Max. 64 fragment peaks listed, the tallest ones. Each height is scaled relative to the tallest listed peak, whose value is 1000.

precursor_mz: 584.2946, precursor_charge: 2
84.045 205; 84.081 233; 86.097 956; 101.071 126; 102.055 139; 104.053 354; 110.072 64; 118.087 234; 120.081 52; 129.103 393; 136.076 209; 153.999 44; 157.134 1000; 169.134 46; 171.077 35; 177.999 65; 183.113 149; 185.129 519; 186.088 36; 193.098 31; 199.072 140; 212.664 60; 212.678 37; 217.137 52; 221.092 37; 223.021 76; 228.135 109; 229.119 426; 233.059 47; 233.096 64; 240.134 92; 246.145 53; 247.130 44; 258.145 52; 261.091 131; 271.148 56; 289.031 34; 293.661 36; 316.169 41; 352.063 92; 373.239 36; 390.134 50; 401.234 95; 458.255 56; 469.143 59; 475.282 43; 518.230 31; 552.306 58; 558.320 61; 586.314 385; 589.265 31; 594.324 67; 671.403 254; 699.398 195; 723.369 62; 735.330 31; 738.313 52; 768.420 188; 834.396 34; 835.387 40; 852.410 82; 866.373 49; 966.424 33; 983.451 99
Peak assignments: 84.045: E-H2O immonium | 84.081: K-NH3 immonium | 86.097: L/I immonium | 101.071: Q immonium | 102.055: E immonium | 104.053: M immonium | 118.087: y1 | 136.076: Y immonium | 157.134: a2 | 185.129: b2 | 193.098: internal GY-CO | 221.092: internal GY | 228.135: y2-H2O | 229.119: y2-NH3 | 233.096: internal ME-CO | 240.134: internal EK-H2O | 246.145: y2 | 258.145: internal EK | 261.091: internal ME | 316.169: b3 | 390.134: internal MEE | 518.230: internal MEEK | 594.324: y5 | 723.369: y6 | 834.396: y7-H2O | 835.387: y7-NH3 | 852.410: y7 | 966.424: y8-NH3 | 983.451: y8
Proposed peptide: ALMEEKGYQV - high
Modifications: none | Theoretical neutral mass: 1166.5642 Da | Explained intensity: 64% | Cleavages seen: 6 of 9 | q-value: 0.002 | Observed mass: 1166.575 Da

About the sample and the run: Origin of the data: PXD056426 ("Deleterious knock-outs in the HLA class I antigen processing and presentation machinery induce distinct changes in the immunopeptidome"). This sample is of Homo sapiens origin. Recorded for this sample: strain: HAP1; material: cultured cells; extract: HLA class I immunopeptides (W6/32 immunoprecipitation). Digestion: none; peptides measured without protease treatment. Measured on Q Exactive HF (HCD).